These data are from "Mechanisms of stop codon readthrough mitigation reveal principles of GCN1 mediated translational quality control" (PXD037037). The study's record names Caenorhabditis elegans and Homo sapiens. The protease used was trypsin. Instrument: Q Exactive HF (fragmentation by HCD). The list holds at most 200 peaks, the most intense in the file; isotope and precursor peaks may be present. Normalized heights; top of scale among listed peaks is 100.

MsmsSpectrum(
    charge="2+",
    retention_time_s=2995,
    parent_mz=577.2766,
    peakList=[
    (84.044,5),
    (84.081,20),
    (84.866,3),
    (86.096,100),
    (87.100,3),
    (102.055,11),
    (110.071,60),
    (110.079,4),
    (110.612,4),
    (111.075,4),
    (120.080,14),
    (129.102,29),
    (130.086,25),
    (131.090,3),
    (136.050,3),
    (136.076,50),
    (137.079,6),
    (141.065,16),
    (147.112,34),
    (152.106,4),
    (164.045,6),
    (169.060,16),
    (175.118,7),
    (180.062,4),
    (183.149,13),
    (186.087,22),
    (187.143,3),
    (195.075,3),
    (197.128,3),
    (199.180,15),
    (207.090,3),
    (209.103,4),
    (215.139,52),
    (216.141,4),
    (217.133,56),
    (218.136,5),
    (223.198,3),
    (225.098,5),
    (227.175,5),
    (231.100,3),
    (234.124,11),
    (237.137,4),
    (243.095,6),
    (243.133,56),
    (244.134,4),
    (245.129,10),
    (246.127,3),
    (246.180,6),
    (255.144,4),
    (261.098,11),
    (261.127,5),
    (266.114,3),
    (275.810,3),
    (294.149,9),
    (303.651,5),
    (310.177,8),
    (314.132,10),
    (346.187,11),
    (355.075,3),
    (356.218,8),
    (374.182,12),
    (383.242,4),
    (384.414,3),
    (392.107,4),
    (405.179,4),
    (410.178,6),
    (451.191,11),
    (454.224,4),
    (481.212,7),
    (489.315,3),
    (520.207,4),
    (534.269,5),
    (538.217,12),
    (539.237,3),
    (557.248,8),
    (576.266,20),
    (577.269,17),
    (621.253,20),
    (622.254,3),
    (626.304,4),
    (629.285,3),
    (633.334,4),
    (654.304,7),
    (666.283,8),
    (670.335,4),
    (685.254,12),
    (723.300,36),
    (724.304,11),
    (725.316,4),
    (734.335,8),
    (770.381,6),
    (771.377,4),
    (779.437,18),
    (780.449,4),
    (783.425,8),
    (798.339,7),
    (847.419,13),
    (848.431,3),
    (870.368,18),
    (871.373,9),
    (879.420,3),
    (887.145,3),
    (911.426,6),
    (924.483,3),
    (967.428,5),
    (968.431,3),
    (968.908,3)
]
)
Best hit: LELIM[+15.9949]DEM[+15.9949]K
Match confidence: 0.99
PTMs: oxidation on M5 and oxidation on M8; Monoisotopic mass: 1152.5406 Da; Error: -1.7 ppm; Backbone bonds with an ion: 6 of 8; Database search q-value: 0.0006; From protein: Pumilio homolog 3 (PUM3, Q15397); Species: Homo sapiens; Observed mass: 1152.539 Da
Peaks accounted for:
immonium E-H2O	84.044
immonium K-NH3	84.081
immonium L/I	86.096
immonium L/I M+1	87.100
immonium E	102.055
y1-H2O	129.102
y1-NH3	130.086
y1-NH3 M+1	131.090
y1	147.112
a2	215.139
a2 M+1	216.141
b2	243.133
b2 M+1	244.134
y4-NH3++	261.098
y2	294.149
b3	356.218
y3-H2O	405.179
y4-H2O	520.207
y4	538.217
y5-CH4SO	621.253
y5-CH4SO M+1	622.254
y5	685.254
y6-CH4SO	734.335
y6	798.339
y7-CH4SO	847.419
y7	911.426